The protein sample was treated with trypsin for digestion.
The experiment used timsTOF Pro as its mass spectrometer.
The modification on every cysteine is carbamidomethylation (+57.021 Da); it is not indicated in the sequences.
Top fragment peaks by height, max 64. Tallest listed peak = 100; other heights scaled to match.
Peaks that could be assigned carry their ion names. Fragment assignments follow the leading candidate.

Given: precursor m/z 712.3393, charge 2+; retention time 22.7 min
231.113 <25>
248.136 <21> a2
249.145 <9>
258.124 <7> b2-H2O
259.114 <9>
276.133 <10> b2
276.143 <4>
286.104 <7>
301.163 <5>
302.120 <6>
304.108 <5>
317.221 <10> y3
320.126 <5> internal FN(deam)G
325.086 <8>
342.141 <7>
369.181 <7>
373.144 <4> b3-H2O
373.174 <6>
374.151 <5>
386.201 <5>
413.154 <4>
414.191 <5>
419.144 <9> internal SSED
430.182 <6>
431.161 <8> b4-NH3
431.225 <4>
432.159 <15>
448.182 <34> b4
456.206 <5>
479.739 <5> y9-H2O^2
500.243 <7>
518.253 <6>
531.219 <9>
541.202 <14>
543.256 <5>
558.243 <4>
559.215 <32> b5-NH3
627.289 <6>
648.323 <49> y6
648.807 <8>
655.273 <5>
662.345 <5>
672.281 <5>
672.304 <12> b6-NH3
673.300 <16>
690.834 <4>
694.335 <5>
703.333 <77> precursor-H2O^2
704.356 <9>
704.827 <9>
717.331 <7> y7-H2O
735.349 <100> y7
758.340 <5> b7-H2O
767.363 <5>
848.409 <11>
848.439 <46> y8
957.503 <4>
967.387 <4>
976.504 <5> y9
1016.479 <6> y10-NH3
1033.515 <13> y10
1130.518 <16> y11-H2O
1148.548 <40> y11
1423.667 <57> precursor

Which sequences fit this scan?
QFN(deam)GQLSSEDAVK [99%]

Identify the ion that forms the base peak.
Ion: y7. m/z: 735.349. Corresponds to the last 7 residues (SSEDAVK), charge 1+.

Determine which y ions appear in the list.
y3, y6, y7, y8, y9, y10 and y11.

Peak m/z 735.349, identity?
The ion observed at m/z 735.349 is y7. It represents the last 7 residues (SSEDAVK), charge 1+.